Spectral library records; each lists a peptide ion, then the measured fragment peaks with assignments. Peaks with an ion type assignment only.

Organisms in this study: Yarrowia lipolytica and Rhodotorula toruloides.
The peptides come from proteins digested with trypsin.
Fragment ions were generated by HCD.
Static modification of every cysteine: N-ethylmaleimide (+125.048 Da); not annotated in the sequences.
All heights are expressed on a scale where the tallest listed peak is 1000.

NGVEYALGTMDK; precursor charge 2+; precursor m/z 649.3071
mz[129.101]=117 y1-H2O
mz[130.086]=34 y1-NH3
mz[136.075]=134 immonium Y
mz[144.076]=94 a2
mz[147.112]=94 y1
mz[157.096]=79 internal GV
mz[172.071]=394 b2
mz[254.112]=122 b3-NH3
mz[262.138]=84 y2
mz[271.139]=427 b3
mz[286.141]=56 internal GVE
mz[393.180]=52 y3
mz[400.181]=55 b4
mz[494.220]=50 y4
mz[551.249]=305 y5
mz[640.306]=155 precursor-H2O²⁺
mz[664.337]=261 y6
mz[735.371]=371 y7
mz[898.433]=468 y8
mz[1009.461]=199 y9-H2O
mz[1027.473]=1000 y9
mz[1126.536]=117 y10
mz[1183.562]=63 y11
Probability: 0.99

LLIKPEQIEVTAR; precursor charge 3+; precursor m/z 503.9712
mz[175.119]=85 y1
mz[199.180]=776 a2
mz[227.103]=66 internal PE
mz[227.175]=356 b2
mz[242.186]=143 internal IK
mz[243.134]=35 internal IE
mz[246.156]=57 y2
mz[330.176]=30 y3-NH3
mz[340.259]=44 b3
mz[347.204]=243 y3
mz[355.161]=91 internal PEQ
mz[399.728]=34 y7-H2O²⁺
mz[411.758]=98 b7²⁺
mz[446.273]=547 y4
mz[468.246]=32 internal PEQI
mz[483.256]=54 internal KPEQ
mz[512.775]=63 y9-H2O²⁺
mz[513.267]=139 y9-NH3²⁺
mz[521.781]=619 y9²⁺
mz[557.305]=78 y5-H2O
mz[575.316]=833 y5
mz[576.823]=45 y10-H2O²⁺
mz[577.315]=79 y10-NH3²⁺
mz[585.828]=458 y10²⁺
mz[633.857]=95 y11-NH3²⁺
mz[642.370]=664 y11²⁺
mz[688.399]=341 y6
mz[690.397]=85 y12-NH3²⁺
mz[694.443]=78 b6
mz[698.912]=311 y12²⁺
mz[799.431]=39 y7-NH3
mz[816.457]=94 y7
mz[822.509]=512 b7
mz[935.592]=99 b8
mz[945.496]=53 y8
mz[1024.539]=36 y9-H2O
mz[1025.525]=109 y9-NH3
mz[1042.552]=1000 y9
mz[1064.634]=64 b9
Probability: 0.99